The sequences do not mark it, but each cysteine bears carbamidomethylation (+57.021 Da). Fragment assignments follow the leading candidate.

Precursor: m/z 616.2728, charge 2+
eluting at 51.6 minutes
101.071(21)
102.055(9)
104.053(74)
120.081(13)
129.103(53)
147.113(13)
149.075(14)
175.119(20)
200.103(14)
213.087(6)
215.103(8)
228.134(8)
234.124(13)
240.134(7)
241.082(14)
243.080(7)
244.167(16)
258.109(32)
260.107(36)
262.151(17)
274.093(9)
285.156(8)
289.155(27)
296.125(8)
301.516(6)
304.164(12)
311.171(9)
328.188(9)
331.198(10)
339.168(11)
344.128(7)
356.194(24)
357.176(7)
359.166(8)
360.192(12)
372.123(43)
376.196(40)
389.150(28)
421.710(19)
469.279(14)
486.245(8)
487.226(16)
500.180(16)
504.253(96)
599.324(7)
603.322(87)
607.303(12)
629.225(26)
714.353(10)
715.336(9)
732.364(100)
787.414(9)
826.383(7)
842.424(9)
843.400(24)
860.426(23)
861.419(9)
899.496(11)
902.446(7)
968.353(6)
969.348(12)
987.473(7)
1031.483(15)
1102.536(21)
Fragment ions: 101.071 -> Imm-Q, 102.055 -> Imm-E, 104.053 -> Imm-M, 175.119 -> y1, 213.087 -> a2, 228.134 -> internal VQ, 241.082 -> b2, 258.109 -> internal QE, 260.107 -> internal MQ, 262.151 -> y2, 339.168 -> internal QEV-H2O, 344.128 -> a3, 357.176 -> internal QEV, 359.166 -> y3-NH3, 372.123 -> b3, 376.196 -> y3, 389.150 -> internal EMQ, 421.710 -> y7-H2O 2+, 486.245 -> y4-H2O, 487.226 -> y4-NH3, 500.180 -> b4, 504.253 -> y4, 603.322 -> y5, 629.225 -> b5, 714.353 -> y6-H2O, 715.336 -> y6-NH3, 732.364 -> y6, 843.400 -> y7-NH3, 860.426 -> y7
Leading candidate: [Gln->pyro-Glu]-QEMQEVQNSR
ID confidence: 99%
Theoretical neutral mass: 1230.5299 Da
Matched intensity: 65%
Bond coverage: 8 of 9
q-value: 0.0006
Organism: Gallus gallus

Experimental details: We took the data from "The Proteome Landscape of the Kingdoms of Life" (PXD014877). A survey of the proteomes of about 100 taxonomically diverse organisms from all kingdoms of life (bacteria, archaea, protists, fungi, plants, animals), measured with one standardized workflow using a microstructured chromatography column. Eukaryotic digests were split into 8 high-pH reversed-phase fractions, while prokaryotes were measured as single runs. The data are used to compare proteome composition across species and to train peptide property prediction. Conditions of this sample: organism: Gallus gallus; fraction: high-pH fraction 7. Proteins were subjected to digestion with trypsin. Acquisition: HCD on Q Exactive.